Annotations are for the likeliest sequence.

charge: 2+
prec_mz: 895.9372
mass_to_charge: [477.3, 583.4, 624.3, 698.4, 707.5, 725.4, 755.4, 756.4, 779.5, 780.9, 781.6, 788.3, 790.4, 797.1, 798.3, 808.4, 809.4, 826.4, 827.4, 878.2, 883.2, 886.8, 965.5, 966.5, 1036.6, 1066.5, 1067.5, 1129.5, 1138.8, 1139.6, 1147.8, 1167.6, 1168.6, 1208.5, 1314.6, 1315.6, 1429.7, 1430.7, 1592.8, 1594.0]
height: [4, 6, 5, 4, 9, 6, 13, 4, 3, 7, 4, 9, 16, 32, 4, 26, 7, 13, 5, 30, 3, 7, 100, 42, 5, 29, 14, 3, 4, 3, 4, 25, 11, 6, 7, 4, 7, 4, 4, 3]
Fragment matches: 583.4 y4, 698.4 y5 +D, 755.4 y6 +G, 965.5 y8 +PL, 1066.5 y9 +T, 1167.6 y10 +T, 1314.6 y11 +F, 1429.7 y12 +D, 1592.8 y13 +Y, 797.1 y13++, 477.3 b4, 624.3 b5 +F, 725.4 b6 +T, 826.4 b7 +T, 1036.6 b9 +PL, 1208.5 b11 +GD, 707.5 b6-H2O, 808.4 b7-H2O, 756.4 y6 iso1, 827.4 b7 iso1, 966.5 y8 iso1, 1067.5 y9 iso1, 1168.6 y10 iso1, 1315.6 y11 iso1, 1430.7 y12 iso1, 1594.0 y13 iso1
Proposed sequence: VVYDFTTPLGDYLC(cam)K, 99%
PTMs: carbamidomethylation on C14 | Molecular formula: C83H123N17O25S | Explained intensity: 79% | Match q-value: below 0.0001 | Precursor neutral mass: 1789.860 Da

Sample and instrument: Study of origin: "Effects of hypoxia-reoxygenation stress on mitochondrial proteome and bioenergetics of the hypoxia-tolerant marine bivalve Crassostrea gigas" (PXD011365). Organism: Magallana gigas. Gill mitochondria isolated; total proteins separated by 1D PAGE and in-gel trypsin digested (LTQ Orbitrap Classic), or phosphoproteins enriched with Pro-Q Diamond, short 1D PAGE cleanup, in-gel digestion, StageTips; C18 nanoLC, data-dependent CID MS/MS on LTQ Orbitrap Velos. Conditions of this sample: material: gill mitochondria; extract: phosphoprotein-enriched mitochondrial proteins. Digested with trypsin. MS2 resolution: low (0.5 m/z tolerance).